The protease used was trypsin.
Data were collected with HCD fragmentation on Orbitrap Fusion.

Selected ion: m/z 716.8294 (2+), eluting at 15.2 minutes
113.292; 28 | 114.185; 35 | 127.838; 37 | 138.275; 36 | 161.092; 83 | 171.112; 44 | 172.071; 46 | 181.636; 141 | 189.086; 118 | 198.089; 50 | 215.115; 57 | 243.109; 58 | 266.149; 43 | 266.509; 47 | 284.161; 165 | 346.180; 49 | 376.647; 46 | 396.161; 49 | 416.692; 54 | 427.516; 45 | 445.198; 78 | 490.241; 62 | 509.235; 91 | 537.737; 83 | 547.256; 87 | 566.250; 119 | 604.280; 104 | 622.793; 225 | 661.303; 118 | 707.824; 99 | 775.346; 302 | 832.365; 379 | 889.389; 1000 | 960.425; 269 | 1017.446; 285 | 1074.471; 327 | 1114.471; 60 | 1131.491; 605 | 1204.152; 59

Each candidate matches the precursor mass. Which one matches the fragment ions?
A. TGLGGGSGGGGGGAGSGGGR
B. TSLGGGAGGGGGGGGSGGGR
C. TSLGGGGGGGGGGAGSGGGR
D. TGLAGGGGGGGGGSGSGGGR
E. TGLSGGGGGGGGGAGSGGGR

B, namely TSLGGGAGGGGGGGGSGGGR. b and y ions matched to peaks: 2 for A, 19 for B, 11 for C, 2 for D and 7 for E.

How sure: high
Fragment assignments:
y(13)+ 889.389
y(17)+ 1131.491
y(12)+ 832.365
y(16)+ 1074.471
y(11)+ 775.346
y(15)+ 1017.446
y(14)+ 960.425
y(18)++ 622.793
b(3)-H2O+ 284.161
y(17)++ 566.250
b(2)+ 189.086
y(9)+ 661.303
y(8)+ 604.280
parent-H2O++ 707.824
y(15)++ 509.235
y(7)+ 547.256
a(2)+ 161.092
y(16)++ 537.737
y(13)++ 445.198
y(6)+ 490.241
y(17)-NH3+ 1114.471
GGGA internal 243.109
y(2)-NH3+ 215.115
y(12)++ 416.692
y(4)+ 346.180
GGG internal 172.071
LG internal 171.112